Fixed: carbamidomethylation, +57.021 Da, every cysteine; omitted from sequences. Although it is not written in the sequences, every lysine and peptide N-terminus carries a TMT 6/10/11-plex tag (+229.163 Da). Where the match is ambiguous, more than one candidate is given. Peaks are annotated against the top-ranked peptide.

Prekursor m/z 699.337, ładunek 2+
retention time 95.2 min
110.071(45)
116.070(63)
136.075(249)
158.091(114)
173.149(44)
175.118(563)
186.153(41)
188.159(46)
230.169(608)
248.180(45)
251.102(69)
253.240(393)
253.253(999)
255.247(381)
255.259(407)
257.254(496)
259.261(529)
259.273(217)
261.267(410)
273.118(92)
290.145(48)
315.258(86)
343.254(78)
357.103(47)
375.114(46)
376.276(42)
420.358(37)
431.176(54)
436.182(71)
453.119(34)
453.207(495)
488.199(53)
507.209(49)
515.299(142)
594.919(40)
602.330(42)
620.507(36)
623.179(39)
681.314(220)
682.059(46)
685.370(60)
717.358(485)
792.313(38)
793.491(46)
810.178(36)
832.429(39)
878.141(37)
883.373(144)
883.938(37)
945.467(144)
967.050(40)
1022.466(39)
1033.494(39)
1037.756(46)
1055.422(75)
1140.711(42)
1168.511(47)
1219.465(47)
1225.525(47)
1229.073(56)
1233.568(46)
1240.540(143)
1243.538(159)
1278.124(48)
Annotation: cleaved tag = 230.169, y1 = 175.118, y3 = 453.207, b5 = 717.358, imm(Y) = 136.075, y5 = 681.314, b7 = 945.467, y7 = 883.373, b3 = 515.299, y1-NH3 = 158.091, y2-NH3 = 273.118, a1 = 315.258, b1 = 343.254, y9 = 1055.422, y3-NH3 = 436.182, internal DSDI = 431.176, internal DIDY = 507.209, y2 = 290.145, internal GDSD = 375.114, b4 = 602.330
Candidates:
* LGDSDIDYDR (99%)
PTMs: only the fixed ones
Formula: C56[13C]4H93N14[15N]O23
Theoretical neutral mass: 1396.6673 Da
Bond coverage: 7 of 9
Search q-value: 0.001
Source protein: Dynein heavy chain, axonemal (MGAL_10B071738, A0A8B6E1I1)
Organism: Mytilus galloprovincialis
Observed mass: 1396.659 Da
Order not fixed by the main ion series: G2-D3, I6-D7

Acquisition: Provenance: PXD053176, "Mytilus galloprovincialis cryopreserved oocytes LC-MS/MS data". Biological source: Mytilus galloprovincialis. Conditions of this sample: material: oocytes; multiplexed conditions: seawater control, DMSO 1.5 M, ethylene glycol 1.5 M, each cryoprotectant with flash freezing or monitored slow freezing; fraction: 1. Proteins were cut into peptides with trypsin. Instrument | LTQ Orbitrap Elite.